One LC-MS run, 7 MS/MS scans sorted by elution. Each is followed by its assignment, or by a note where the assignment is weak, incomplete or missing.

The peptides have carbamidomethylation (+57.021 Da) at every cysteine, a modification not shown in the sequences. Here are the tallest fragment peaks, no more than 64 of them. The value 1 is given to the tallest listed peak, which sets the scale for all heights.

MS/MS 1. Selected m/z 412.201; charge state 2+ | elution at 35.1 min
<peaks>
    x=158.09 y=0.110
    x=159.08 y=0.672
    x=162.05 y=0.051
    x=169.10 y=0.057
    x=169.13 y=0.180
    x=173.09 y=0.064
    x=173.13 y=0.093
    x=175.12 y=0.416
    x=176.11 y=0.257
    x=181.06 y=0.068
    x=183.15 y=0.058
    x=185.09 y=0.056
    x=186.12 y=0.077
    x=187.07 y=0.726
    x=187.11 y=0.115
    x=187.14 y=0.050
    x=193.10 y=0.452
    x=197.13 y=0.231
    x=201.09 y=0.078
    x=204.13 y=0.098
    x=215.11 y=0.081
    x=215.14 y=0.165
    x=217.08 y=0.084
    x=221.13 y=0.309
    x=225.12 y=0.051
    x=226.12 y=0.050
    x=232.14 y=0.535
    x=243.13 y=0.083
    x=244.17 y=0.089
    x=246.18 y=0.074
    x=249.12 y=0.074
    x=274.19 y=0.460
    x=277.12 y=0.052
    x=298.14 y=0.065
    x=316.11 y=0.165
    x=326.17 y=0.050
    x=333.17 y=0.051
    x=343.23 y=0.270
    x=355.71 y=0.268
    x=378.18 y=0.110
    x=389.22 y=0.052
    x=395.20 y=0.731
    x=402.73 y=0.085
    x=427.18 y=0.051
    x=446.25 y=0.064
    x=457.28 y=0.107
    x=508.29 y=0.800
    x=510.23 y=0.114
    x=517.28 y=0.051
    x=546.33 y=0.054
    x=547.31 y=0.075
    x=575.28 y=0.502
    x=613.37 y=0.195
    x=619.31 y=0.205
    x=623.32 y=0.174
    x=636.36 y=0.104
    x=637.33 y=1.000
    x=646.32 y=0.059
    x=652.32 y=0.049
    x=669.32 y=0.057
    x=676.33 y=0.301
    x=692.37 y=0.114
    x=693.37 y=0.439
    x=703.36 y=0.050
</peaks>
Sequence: GEELYGR
Probability correct: 98%
Close rivals: -
Elemental formula: C35H54N10O13
Taxon: Aquifex aeolicus
Peptide ends: one end was not made by the enzyme
Fragment annotation:
<peaks>
    x=158.09 y=0.110 [y1-NH3]
    x=159.08 y=0.672 [a2]
    x=162.05 y=0.051 [?]
    x=169.10 y=0.057 [?]
    x=169.13 y=0.180 [?]
    x=173.09 y=0.064 [?]
    x=173.13 y=0.093 [?]
    x=175.12 y=0.416 [y1]
    x=176.11 y=0.257 [?]
    x=181.06 y=0.068 [?]
    x=183.15 y=0.058 [?]
    x=185.09 y=0.056 [?]
    x=186.12 y=0.077 [?]
    x=187.07 y=0.726 [b2]
    x=187.11 y=0.115 [?]
    x=187.14 y=0.050 [?]
    x=193.10 y=0.452 [?]
    x=197.13 y=0.231 [?]
    x=201.09 y=0.078 [?]
    x=204.13 y=0.098 [?]
    x=215.11 y=0.081 [y2-NH3]
    x=215.14 y=0.165 [int(EL-CO)]
    x=217.08 y=0.084 [?]
    x=221.13 y=0.309 [?]
    x=225.12 y=0.051 [int(EL-H2O)]
    x=226.12 y=0.050 [?]
    x=232.14 y=0.535 [y2]
    x=243.13 y=0.083 [int(EL)]
    x=244.17 y=0.089 [?]
    x=246.18 y=0.074 [?]
    x=249.12 y=0.074 [?]
    x=274.19 y=0.460 [?]
    x=277.12 y=0.052 [?]
    x=298.14 y=0.065 [?]
    x=316.11 y=0.165 [b3]
    x=326.17 y=0.050 [?]
    x=333.17 y=0.051 [?]
    x=343.23 y=0.270 [?]
    x=355.71 y=0.268 [?]
    x=378.18 y=0.110 [y3-NH3]
    x=389.22 y=0.052 [?]
    x=395.20 y=0.731 [y3]
    x=402.73 y=0.085 [?]
    x=427.18 y=0.051 [?]
    x=446.25 y=0.064 [?]
    x=457.28 y=0.107 [?]
    x=508.29 y=0.800 [y4]
    x=510.23 y=0.114 [?]
    x=517.28 y=0.051 [?]
    x=546.33 y=0.054 [?]
    x=547.31 y=0.075 [?]
    x=575.28 y=0.502 [?]
    x=613.37 y=0.195 [?]
    x=619.31 y=0.205 [y5-H2O]
    x=623.32 y=0.174 [?]
    x=636.36 y=0.104 [?]
    x=637.33 y=1.000 [y5]
    x=646.32 y=0.059 [?]
    x=652.32 y=0.049 [?]
    x=669.32 y=0.057 [?]
    x=676.33 y=0.301 [?]
    x=692.37 y=0.114 [?]
    x=693.37 y=0.439 [?]
    x=703.36 y=0.050 [?]
</peaks>

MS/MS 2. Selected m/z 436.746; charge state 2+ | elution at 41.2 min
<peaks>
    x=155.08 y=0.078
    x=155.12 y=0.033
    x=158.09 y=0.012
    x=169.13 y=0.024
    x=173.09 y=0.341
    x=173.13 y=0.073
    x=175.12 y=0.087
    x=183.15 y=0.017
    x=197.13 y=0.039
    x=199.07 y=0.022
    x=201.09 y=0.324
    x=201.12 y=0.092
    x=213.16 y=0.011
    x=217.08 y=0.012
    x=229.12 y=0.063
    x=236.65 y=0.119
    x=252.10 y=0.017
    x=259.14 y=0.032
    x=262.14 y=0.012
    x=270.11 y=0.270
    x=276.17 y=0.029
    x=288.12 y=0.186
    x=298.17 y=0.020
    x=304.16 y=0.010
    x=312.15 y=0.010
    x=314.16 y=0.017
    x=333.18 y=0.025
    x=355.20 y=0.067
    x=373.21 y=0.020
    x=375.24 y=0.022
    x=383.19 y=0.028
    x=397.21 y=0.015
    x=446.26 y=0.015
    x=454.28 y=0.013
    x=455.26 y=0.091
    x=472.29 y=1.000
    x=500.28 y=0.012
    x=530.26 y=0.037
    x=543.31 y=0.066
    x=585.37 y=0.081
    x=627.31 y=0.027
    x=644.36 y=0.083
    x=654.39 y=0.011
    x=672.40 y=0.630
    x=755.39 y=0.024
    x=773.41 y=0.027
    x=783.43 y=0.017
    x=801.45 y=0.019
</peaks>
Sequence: AESIPVTR
Probability correct: 99%
Close rivals: -
Elemental formula: C37H65N11O13
Taxon: Aquifex aeolicus
Peptide ends: one end was not made by the enzyme
Fragment annotation:
<peaks>
    x=155.08 y=0.078 [?]
    x=155.12 y=0.033 [?]
    x=158.09 y=0.012 [y1-NH3]
    x=169.13 y=0.024 [int(PV-CO)]
    x=173.09 y=0.341 [a2]
    x=173.13 y=0.073 [int(SI-CO)]
    x=175.12 y=0.087 [y1]
    x=183.15 y=0.017 [?]
    x=197.13 y=0.039 [int(PV)]
    x=199.07 y=0.022 [int(ES-H2O)]
    x=201.09 y=0.324 [b2]
    x=201.12 y=0.092 [int(SI)]
    x=213.16 y=0.011 [?]
    x=217.08 y=0.012 [int(ES)]
    x=229.12 y=0.063 [?]
    x=236.65 y=0.119 [y4^2+]
    x=252.10 y=0.017 [?]
    x=259.14 y=0.032 [y2-NH3]
    x=262.14 y=0.012 [?]
    x=270.11 y=0.270 [b3-H2O]
    x=276.17 y=0.029 [y2]
    x=288.12 y=0.186 [b3]
    x=298.17 y=0.020 [int(SIP)]
    x=304.16 y=0.010 [?]
    x=312.15 y=0.010 [?]
    x=314.16 y=0.017 [?]
    x=333.18 y=0.025 [?]
    x=355.20 y=0.067 [?]
    x=373.21 y=0.020 [?]
    x=375.24 y=0.022 [y3]
    x=383.19 y=0.028 [b4-H2O]
    x=397.21 y=0.015 [?]
    x=446.26 y=0.015 [?]
    x=454.28 y=0.013 [y4-H2O]
    x=455.26 y=0.091 [y4-NH3]
    x=472.29 y=1.000 [y4]
    x=500.28 y=0.012 [?]
    x=530.26 y=0.037 [?]
    x=543.31 y=0.066 [?]
    x=585.37 y=0.081 [y5]
    x=627.31 y=0.027 [?]
    x=644.36 y=0.083 [?]
    x=654.39 y=0.011 [y6-H2O]
    x=672.40 y=0.630 [y6]
    x=755.39 y=0.024 [?]
    x=773.41 y=0.027 [?]
    x=783.43 y=0.017 [y7-H2O]
    x=801.45 y=0.019 [y7]
</peaks>

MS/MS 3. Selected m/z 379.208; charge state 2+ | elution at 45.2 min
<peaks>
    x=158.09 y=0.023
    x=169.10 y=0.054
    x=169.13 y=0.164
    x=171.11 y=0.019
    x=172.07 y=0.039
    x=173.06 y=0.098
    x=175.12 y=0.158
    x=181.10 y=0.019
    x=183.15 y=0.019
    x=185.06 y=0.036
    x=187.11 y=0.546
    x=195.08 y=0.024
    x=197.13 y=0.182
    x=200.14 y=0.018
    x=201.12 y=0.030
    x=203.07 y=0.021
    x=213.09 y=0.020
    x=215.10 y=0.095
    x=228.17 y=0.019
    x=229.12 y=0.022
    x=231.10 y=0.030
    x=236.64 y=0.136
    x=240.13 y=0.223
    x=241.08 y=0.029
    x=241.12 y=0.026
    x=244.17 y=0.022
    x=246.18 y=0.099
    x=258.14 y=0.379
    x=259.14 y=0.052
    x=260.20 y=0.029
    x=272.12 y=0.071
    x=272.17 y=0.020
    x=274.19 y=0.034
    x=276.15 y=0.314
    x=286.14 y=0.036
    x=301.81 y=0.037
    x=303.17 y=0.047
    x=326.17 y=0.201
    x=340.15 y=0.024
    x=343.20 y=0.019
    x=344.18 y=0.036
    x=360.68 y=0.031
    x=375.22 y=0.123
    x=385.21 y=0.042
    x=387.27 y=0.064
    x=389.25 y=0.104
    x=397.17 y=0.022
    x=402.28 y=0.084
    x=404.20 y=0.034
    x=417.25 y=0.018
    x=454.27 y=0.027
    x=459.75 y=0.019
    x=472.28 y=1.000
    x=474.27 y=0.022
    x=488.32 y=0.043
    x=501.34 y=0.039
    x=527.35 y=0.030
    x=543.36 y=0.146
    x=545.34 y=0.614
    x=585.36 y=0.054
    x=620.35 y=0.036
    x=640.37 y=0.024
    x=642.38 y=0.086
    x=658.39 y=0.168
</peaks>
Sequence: N(+0.98)GIPVEK
Probability correct: 99%
Close rivals: -
Elemental formula: C33H56N8O12
Taxon: Aquifex aeolicus
Fragment annotation:
<peaks>
    x=158.09 y=0.023 [?]
    x=169.10 y=0.054 [?]
    x=169.13 y=0.164 [?]
    x=171.11 y=0.019 [?]
    x=172.07 y=0.039 [?]
    x=173.06 y=0.098 [b2]
    x=175.12 y=0.158 [?]
    x=181.10 y=0.019 [?]
    x=183.15 y=0.019 [?]
    x=185.06 y=0.036 [?]
    x=187.11 y=0.546 [?]
    x=195.08 y=0.024 [?]
    x=197.13 y=0.182 [?]
    x=200.14 y=0.018 [?]
    x=201.12 y=0.030 [?]
    x=203.07 y=0.021 [?]
    x=213.09 y=0.020 [?]
    x=215.10 y=0.095 [?]
    x=228.17 y=0.019 [?]
    x=229.12 y=0.022 [?]
    x=231.10 y=0.030 [?]
    x=236.64 y=0.136 [y4^2+]
    x=240.13 y=0.223 [?]
    x=241.08 y=0.029 [?]
    x=241.12 y=0.026 [?]
    x=244.17 y=0.022 [?]
    x=246.18 y=0.099 [?]
    x=258.14 y=0.379 [a3]
    x=259.14 y=0.052 [?]
    x=260.20 y=0.029 [?]
    x=272.12 y=0.071 [?]
    x=272.17 y=0.020 [?]
    x=274.19 y=0.034 [?]
    x=276.15 y=0.314 [y2]
    x=286.14 y=0.036 [b3]
    x=301.81 y=0.037 [?]
    x=303.17 y=0.047 [?]
    x=326.17 y=0.201 [int(PVE)]
    x=340.15 y=0.024 [?]
    x=343.20 y=0.019 [?]
    x=344.18 y=0.036 [?]
    x=360.68 y=0.031 [?]
    x=375.22 y=0.123 [y3]
    x=385.21 y=0.042 [?]
    x=387.27 y=0.064 [?]
    x=389.25 y=0.104 [?]
    x=397.17 y=0.022 [?]
    x=402.28 y=0.084 [?]
    x=404.20 y=0.034 [?]
    x=417.25 y=0.018 [?]
    x=454.27 y=0.027 [y4-H2O]
    x=459.75 y=0.019 [?]
    x=472.28 y=1.000 [y4]
    x=474.27 y=0.022 [?]
    x=488.32 y=0.043 [?]
    x=501.34 y=0.039 [?]
    x=527.35 y=0.030 [?]
    x=543.36 y=0.146 [?]
    x=545.34 y=0.614 [?]
    x=585.36 y=0.054 [y5]
    x=620.35 y=0.036 [?]
    x=640.37 y=0.024 [?]
    x=642.38 y=0.086 [y6]
    x=658.39 y=0.168 [?]
</peaks>

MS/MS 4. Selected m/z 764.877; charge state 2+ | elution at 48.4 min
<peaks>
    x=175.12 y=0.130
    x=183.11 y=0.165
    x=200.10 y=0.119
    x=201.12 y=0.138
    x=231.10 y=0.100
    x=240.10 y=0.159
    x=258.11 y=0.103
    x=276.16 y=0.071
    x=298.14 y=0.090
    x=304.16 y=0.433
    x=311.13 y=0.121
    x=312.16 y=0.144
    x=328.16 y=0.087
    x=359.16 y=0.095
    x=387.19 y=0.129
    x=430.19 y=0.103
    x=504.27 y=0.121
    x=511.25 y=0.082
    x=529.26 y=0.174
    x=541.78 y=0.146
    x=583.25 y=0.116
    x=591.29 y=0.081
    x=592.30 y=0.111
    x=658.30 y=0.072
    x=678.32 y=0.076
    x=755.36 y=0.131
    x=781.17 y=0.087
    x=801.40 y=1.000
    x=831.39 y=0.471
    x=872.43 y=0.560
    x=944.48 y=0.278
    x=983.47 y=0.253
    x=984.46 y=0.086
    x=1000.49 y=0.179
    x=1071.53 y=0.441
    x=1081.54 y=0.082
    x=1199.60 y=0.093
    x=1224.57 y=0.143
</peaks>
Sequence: VTEQAQAPAEVEEK
Probability correct: 99%
Close rivals: -
Elemental formula: C64H105N17O26
Taxon: Aquifex aeolicus
Peptide ends: one end was not made by the enzyme
Fragment annotation:
<peaks>
    x=175.12 y=0.130 [?]
    x=183.11 y=0.165 [b2-H2O]
    x=200.10 y=0.119 [int(QA)]
    x=201.12 y=0.138 [b2]
    x=231.10 y=0.100 [int(TE)]
    x=240.10 y=0.159 [int(EQ-H2O)]
    x=258.11 y=0.103 [int(EQ)]
    x=276.16 y=0.071 [y2]
    x=298.14 y=0.090 [?]
    x=304.16 y=0.433 [?]
    x=311.13 y=0.121 [?]
    x=312.16 y=0.144 [b3-H2O]
    x=328.16 y=0.087 [int(QAQ)]
    x=359.16 y=0.095 [int(TEQ)]
    x=387.19 y=0.129 [y3-H2O]
    x=430.19 y=0.103 [int(TEQA)]
    x=504.27 y=0.121 [y4]
    x=511.25 y=0.082 [b5-H2O]
    x=529.26 y=0.174 [b5]
    x=541.78 y=0.146 [?]
    x=583.25 y=0.116 [?]
    x=591.29 y=0.081 [y11-H2O^2+]
    x=592.30 y=0.111 [?]
    x=658.30 y=0.072 [?]
    x=678.32 y=0.076 [?]
    x=755.36 y=0.131 [?]
    x=781.17 y=0.087 [?]
    x=801.40 y=1.000 [y7]
    x=831.39 y=0.471 [?]
    x=872.43 y=0.560 [y8]
    x=944.48 y=0.278 [?]
    x=983.47 y=0.253 [y9-NH3]
    x=984.46 y=0.086 [?]
    x=1000.49 y=0.179 [y9]
    x=1071.53 y=0.441 [y10]
    x=1081.54 y=0.082 [?]
    x=1199.60 y=0.093 [?]
    x=1224.57 y=0.143 [?]
</peaks>

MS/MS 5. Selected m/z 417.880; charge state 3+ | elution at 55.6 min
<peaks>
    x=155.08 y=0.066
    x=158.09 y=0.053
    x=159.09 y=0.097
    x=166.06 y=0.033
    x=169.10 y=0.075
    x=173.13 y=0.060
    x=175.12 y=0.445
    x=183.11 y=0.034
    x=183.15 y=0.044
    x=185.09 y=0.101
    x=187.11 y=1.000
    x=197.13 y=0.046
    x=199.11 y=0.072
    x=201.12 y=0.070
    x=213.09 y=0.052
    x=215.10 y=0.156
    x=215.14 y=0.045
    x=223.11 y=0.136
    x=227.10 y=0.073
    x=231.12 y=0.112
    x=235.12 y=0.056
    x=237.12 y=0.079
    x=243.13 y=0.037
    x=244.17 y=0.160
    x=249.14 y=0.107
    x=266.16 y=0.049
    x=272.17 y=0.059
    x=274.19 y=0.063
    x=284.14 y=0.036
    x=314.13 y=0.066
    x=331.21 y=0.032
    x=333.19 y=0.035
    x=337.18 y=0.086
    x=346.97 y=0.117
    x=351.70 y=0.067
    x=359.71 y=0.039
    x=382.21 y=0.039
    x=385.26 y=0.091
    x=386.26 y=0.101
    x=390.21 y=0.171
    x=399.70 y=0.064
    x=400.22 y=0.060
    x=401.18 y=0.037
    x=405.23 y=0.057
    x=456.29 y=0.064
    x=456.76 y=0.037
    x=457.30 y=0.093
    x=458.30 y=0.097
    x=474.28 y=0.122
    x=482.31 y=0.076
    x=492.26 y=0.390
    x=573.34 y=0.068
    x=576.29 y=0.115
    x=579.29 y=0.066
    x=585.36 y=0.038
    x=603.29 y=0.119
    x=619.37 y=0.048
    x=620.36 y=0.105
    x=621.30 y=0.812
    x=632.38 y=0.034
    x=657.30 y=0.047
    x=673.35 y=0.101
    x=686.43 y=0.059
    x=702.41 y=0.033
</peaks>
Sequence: KHPESPWGWK
Probability correct: 99%
Close rivals: -
Elemental formula: C60H82N16O14
Taxon: Aquifex aeolicus
Peptide ends: one end was not made by the enzyme
Fragment annotation:
<peaks>
    x=155.08 y=0.066 [?]
    x=158.09 y=0.053 [?]
    x=159.09 y=0.097 [immonium W]
    x=166.06 y=0.033 [?]
    x=169.10 y=0.075 [?]
    x=173.13 y=0.060 [?]
    x=175.12 y=0.445 [?]
    x=183.11 y=0.034 [?]
    x=183.15 y=0.044 [?]
    x=185.09 y=0.101 [?]
    x=187.11 y=1.000 [?]
    x=197.13 y=0.046 [?]
    x=199.11 y=0.072 [?]
    x=201.12 y=0.070 [?]
    x=213.09 y=0.052 [?]
    x=215.10 y=0.156 [?]
    x=215.14 y=0.045 [?]
    x=223.11 y=0.136 [?]
    x=227.10 y=0.073 [?]
    x=231.12 y=0.112 [?]
    x=235.12 y=0.056 [?]
    x=237.12 y=0.079 [?]
    x=243.13 y=0.037 [?]
    x=244.17 y=0.160 [?]
    x=249.14 y=0.107 [b2-NH3]
    x=266.16 y=0.049 [b2]
    x=272.17 y=0.059 [?]
    x=274.19 y=0.063 [?]
    x=284.14 y=0.036 [?]
    x=314.13 y=0.066 [?]
    x=331.21 y=0.032 [?]
    x=333.19 y=0.035 [y2]
    x=337.18 y=0.086 [y5^2+]
    x=346.97 y=0.117 [?]
    x=351.70 y=0.067 [?]
    x=359.71 y=0.039 [?]
    x=382.21 y=0.039 [?]
    x=385.26 y=0.091 [?]
    x=386.26 y=0.101 [?]
    x=390.21 y=0.171 [y3]
    x=399.70 y=0.064 [?]
    x=400.22 y=0.060 [?]
    x=401.18 y=0.037 [?]
    x=405.23 y=0.057 [?]
    x=456.29 y=0.064 [?]
    x=456.76 y=0.037 [?]
    x=457.30 y=0.093 [?]
    x=458.30 y=0.097 [?]
    x=474.28 y=0.122 [?]
    x=482.31 y=0.076 [?]
    x=492.26 y=0.390 [b4]
    x=573.34 y=0.068 [?]
    x=576.29 y=0.115 [y4]
    x=579.29 y=0.066 [b5]
    x=585.36 y=0.038 [?]
    x=603.29 y=0.119 [?]
    x=619.37 y=0.048 [?]
    x=620.36 y=0.105 [?]
    x=621.30 y=0.812 [?]
    x=632.38 y=0.034 [?]
    x=657.30 y=0.047 [?]
    x=673.35 y=0.101 [y5]
    x=686.43 y=0.059 [?]
    x=702.41 y=0.033 [?]
</peaks>

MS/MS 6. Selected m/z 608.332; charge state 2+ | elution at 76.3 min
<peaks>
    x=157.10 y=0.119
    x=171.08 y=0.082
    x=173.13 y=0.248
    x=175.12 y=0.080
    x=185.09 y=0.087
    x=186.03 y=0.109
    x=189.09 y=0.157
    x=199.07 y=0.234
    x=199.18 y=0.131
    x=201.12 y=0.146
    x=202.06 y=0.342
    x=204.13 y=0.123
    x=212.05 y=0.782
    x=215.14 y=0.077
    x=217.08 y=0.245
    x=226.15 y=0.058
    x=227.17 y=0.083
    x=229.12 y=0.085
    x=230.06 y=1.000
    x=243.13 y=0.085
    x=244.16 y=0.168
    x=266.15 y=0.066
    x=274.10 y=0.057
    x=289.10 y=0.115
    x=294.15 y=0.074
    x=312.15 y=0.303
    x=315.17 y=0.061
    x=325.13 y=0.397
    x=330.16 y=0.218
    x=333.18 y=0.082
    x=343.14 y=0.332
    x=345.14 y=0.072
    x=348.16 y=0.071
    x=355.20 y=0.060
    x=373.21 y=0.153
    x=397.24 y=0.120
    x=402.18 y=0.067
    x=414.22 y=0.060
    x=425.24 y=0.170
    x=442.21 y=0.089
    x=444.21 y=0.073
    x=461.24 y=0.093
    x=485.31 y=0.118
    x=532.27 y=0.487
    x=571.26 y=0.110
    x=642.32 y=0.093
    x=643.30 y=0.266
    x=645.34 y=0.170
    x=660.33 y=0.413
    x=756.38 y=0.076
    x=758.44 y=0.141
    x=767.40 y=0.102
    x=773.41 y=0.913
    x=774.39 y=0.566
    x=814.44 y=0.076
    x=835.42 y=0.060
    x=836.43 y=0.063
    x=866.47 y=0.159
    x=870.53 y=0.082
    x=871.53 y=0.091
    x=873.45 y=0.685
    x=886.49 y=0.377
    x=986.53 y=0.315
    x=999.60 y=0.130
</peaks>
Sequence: ESLLLQAQEGK
Probability correct: 99%
Close rivals: -
Elemental formula: C52H90N14O19
Taxon: Aquifex aeolicus
Peptide ends: one end was not made by the enzyme
Fragment annotation:
<peaks>
    x=157.10 y=0.119 [?]
    x=171.08 y=0.082 [?]
    x=173.13 y=0.248 [?]
    x=175.12 y=0.080 [?]
    x=185.09 y=0.087 [?]
    x=186.03 y=0.109 [?]
    x=189.09 y=0.157 [a2]
    x=199.07 y=0.234 [b2-H2O]
    x=199.18 y=0.131 [?]
    x=201.12 y=0.146 [?]
    x=202.06 y=0.342 [?]
    x=204.13 y=0.123 [y2]
    x=212.05 y=0.782 [?]
    x=215.14 y=0.077 [?]
    x=217.08 y=0.245 [b2]
    x=226.15 y=0.058 [?]
    x=227.17 y=0.083 [?]
    x=229.12 y=0.085 [?]
    x=230.06 y=1.000 [?]
    x=243.13 y=0.085 [?]
    x=244.16 y=0.168 [?]
    x=266.15 y=0.066 [?]
    x=274.10 y=0.057 [?]
    x=289.10 y=0.115 [?]
    x=294.15 y=0.074 [?]
    x=312.15 y=0.303 [b3-H2O]
    x=315.17 y=0.061 [y3-H2O]
    x=325.13 y=0.397 [?]
    x=330.16 y=0.218 [b3]
    x=333.18 y=0.082 [y3]
    x=343.14 y=0.332 [?]
    x=345.14 y=0.072 [?]
    x=348.16 y=0.071 [?]
    x=355.20 y=0.060 [?]
    x=373.21 y=0.153 [?]
    x=397.24 y=0.120 [?]
    x=402.18 y=0.067 [?]
    x=414.22 y=0.060 [?]
    x=425.24 y=0.170 [b4-H2O]
    x=442.21 y=0.089 [?]
    x=444.21 y=0.073 [y4-NH3]
    x=461.24 y=0.093 [y4]
    x=485.31 y=0.118 [?]
    x=532.27 y=0.487 [y5]
    x=571.26 y=0.110 [?]
    x=642.32 y=0.093 [y6-H2O]
    x=643.30 y=0.266 [y6-NH3]
    x=645.34 y=0.170 [?]
    x=660.33 y=0.413 [y6]
    x=756.38 y=0.076 [y7-NH3]
    x=758.44 y=0.141 [?]
    x=767.40 y=0.102 [?]
    x=773.41 y=0.913 [y7]
    x=774.39 y=0.566 [?]
    x=814.44 y=0.076 [?]
    x=835.42 y=0.060 [?]
    x=836.43 y=0.063 [?]
    x=866.47 y=0.159 [b8-NH3]
    x=870.53 y=0.082 [?]
    x=871.53 y=0.091 [?]
    x=873.45 y=0.685 [?]
    x=886.49 y=0.377 [y8]
    x=986.53 y=0.315 [?]
    x=999.60 y=0.130 [y9]
</peaks>

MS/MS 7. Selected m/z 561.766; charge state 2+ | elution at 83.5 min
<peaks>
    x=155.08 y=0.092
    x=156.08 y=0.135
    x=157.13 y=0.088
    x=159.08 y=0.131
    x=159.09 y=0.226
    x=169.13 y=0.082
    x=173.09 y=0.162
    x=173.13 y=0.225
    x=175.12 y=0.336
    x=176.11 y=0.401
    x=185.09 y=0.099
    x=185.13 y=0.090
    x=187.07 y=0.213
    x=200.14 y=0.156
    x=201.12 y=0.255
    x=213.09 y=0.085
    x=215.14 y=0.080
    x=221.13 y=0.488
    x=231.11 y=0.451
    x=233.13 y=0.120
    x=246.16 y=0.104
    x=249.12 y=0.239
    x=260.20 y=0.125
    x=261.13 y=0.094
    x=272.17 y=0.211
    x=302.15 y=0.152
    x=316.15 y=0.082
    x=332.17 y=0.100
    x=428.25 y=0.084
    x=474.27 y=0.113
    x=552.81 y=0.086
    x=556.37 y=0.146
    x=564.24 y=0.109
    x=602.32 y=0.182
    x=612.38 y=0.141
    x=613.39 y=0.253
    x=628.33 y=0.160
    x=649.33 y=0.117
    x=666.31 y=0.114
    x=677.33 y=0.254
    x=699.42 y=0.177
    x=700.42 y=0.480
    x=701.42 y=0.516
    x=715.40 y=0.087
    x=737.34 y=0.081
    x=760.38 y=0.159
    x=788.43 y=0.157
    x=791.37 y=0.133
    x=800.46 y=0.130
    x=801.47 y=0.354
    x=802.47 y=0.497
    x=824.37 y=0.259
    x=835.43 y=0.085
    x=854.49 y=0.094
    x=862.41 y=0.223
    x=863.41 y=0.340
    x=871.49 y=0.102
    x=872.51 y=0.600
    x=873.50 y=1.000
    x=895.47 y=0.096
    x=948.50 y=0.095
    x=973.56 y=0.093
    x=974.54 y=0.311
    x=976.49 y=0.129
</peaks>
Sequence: M(+15.99)LAAMDIDAR
Probability correct: 35%
Close rivals: other (prob. 65%)
Fragment annotation:
<peaks>
    x=155.08 y=0.092 [?]
    x=156.08 y=0.135 [?]
    x=157.13 y=0.088 [?]
    x=159.08 y=0.131 [?]
    x=159.09 y=0.226 [?]
    x=169.13 y=0.082 [?]
    x=173.09 y=0.162 [?]
    x=173.13 y=0.225 [?]
    x=175.12 y=0.336 [y1]
    x=176.11 y=0.401 [?]
    x=185.09 y=0.099 [?]
    x=185.13 y=0.090 [?]
    x=187.07 y=0.213 [?]
    x=200.14 y=0.156 [?]
    x=201.12 y=0.255 [?]
    x=213.09 y=0.085 [?]
    x=215.14 y=0.080 [?]
    x=221.13 y=0.488 [?]
    x=231.11 y=0.451 [?]
    x=233.13 y=0.120 [a2]
    x=246.16 y=0.104 [y2]
    x=249.12 y=0.239 [?]
    x=260.20 y=0.125 [?]
    x=261.13 y=0.094 [b2]
    x=272.17 y=0.211 [?]
    x=302.15 y=0.152 [?]
    x=316.15 y=0.082 [?]
    x=332.17 y=0.100 [b3]
    x=428.25 y=0.084 [?]
    x=474.27 y=0.113 [y4]
    x=552.81 y=0.086 [?]
    x=556.37 y=0.146 [?]
    x=564.24 y=0.109 [?]
    x=602.32 y=0.182 [?]
    x=612.38 y=0.141 [?]
    x=613.39 y=0.253 [?]
    x=628.33 y=0.160 [?]
    x=649.33 y=0.117 [?]
    x=666.31 y=0.114 [?]
    x=677.33 y=0.254 [?]
    x=699.42 y=0.177 [?]
    x=700.42 y=0.480 [?]
    x=701.42 y=0.516 [?]
    x=715.40 y=0.087 [?]
    x=737.34 y=0.081 [?]
    x=760.38 y=0.159 [?]
    x=788.43 y=0.157 [?]
    x=791.37 y=0.133 [y7]
    x=800.46 y=0.130 [?]
    x=801.47 y=0.354 [?]
    x=802.47 y=0.497 [?]
    x=824.37 y=0.259 [?]
    x=835.43 y=0.085 [?]
    x=854.49 y=0.094 [?]
    x=862.41 y=0.223 [y8]
    x=863.41 y=0.340 [?]
    x=871.49 y=0.102 [?]
    x=872.51 y=0.600 [?]
    x=873.50 y=1.000 [?]
    x=895.47 y=0.096 [?]
    x=948.50 y=0.095 [?]
    x=973.56 y=0.093 [?]
    x=974.54 y=0.311 [?]
    x=976.49 y=0.129 [?]
</peaks>

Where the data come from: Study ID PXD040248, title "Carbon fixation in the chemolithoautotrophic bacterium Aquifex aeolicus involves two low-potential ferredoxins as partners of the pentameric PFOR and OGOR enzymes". Material from Aquifex aeolicus was analysed. The sample: strain: VF5; material: cells; medium: SME mineral medium with thiosulfate under H2/CO2; time: late exponential phase; extract: total protein extract (5% SDS), S-Trap digestion. The enzyme used for digestion was trypsin. These are HCD spectra acquired on Q Exactive.